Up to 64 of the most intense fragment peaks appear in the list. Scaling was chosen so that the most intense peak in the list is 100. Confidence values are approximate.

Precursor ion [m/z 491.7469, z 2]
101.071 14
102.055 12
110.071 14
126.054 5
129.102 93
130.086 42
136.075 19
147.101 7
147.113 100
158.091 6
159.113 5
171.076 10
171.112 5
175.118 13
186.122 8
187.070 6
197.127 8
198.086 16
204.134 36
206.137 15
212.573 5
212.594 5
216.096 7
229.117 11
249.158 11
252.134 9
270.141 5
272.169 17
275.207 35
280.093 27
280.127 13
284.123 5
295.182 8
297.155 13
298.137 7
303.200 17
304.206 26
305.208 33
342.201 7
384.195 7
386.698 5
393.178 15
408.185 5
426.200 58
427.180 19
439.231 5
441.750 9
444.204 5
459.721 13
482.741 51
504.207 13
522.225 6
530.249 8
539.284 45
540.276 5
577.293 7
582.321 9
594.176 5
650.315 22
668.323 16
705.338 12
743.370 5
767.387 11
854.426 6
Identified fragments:
101.071: a1
102.055: immonium E
129.102: y1-18
130.086: y1-17
147.113: y1
198.086: b2-18
216.096: b2
229.117: internal-VE
270.141: y4^2+
275.207: y2
280.093: internal-C[Trioxidation]K
297.155: b3-18
298.137: b3-17
342.201: internal-VEL
384.195: y6^2+
393.178: internal-LC[Trioxidation]K
426.200: y3
427.180: b4-17
444.204: b4
482.741: prec-18^2+
539.284: y4
650.315: y5-18
668.323: y5
767.387: y6
854.426: y7
What it could be:
  QSVELC[Trioxidation]KK [fairly high, 90%]
Modifications: trioxidation on C6
Chemical formula: C39H71N11O16S
Theoretical neutral mass: 981.4801 Da
Precursor error: -0.9 ppm
Bonds covered: 7 of 7

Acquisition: Sample from Mus musculus. Recorded for this sample: genotype: wild type; material: forebrain; extract: integral membrane fraction (carbonate-extracted); time: adult. enzyme=trypsin.